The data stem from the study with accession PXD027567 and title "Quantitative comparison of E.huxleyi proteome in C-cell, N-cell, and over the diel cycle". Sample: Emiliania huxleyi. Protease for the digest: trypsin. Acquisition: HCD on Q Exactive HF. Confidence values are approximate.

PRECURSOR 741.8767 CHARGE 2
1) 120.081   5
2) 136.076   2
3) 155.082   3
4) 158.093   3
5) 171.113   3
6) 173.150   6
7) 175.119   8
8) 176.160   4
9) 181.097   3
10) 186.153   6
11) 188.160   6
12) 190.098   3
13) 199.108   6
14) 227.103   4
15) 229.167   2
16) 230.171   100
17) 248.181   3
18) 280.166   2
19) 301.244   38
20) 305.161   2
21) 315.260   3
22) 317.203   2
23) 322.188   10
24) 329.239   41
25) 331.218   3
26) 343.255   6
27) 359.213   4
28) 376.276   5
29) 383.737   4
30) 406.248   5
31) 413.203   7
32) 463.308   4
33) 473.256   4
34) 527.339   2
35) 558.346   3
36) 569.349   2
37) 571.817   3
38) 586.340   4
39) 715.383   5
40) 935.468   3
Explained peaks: y1 +R 175.119; y2 +F 322.188; b1 +[TMT6plex]-E 359.213; b3 +GG 473.256; b4 +L 586.340; b5 +E 715.383; b7 +YG 935.468; y1-17 158.093; y2-17 305.161; a1 331.218; a4 558.346; Imm-F 120.081; Imm-Y 136.076; whole tag 230.171
Peptide call: [TMT6plex]-EGGLEYGPEFR
Est. probability: 0.99
Mods: a TMT 6/10/11-plex tag on the N-terminus; Elemental formula: C64[13C]4H100N15[15N]O21; Calculated mass: 1481.7353 Da; Precursor error: +2.4 ppm; Backbone bonds with an ion: 7 of 10; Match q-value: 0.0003; Stretches of unproven order: Y6-G7, P8-E9